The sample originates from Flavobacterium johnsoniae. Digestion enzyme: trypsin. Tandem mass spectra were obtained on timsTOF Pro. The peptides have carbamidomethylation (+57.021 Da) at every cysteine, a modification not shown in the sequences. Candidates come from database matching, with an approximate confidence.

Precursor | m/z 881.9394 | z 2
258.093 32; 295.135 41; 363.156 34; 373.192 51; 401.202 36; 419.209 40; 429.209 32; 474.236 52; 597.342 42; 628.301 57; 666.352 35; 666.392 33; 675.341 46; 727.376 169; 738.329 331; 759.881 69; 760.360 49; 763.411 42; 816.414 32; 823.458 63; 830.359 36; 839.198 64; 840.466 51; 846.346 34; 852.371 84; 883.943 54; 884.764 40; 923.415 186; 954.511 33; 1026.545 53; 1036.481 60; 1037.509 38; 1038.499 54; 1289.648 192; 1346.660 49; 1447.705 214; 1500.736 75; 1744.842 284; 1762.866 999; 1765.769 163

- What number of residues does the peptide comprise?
  17 residues long.

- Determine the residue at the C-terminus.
  K = lysine.

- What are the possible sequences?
  MIATGPGVIANPSDEYK
Confidence: 99%
Alternatives: nothing close

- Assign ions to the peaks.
  1762.87 = precursor; 738.33 = y6; 1447.71 = y14; 1289.65 = y12; 923.42 = y8; 727.38 = b8; 852.37 = y7; 1500.74 = y15-H2O; 759.88 = y15^2+; 1036.48 = y9; 628.30 = b7; 474.24 = b5; 840.47 = b9; 1346.66 = y13; 816.41 = y16^2+

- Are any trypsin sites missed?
  Zero.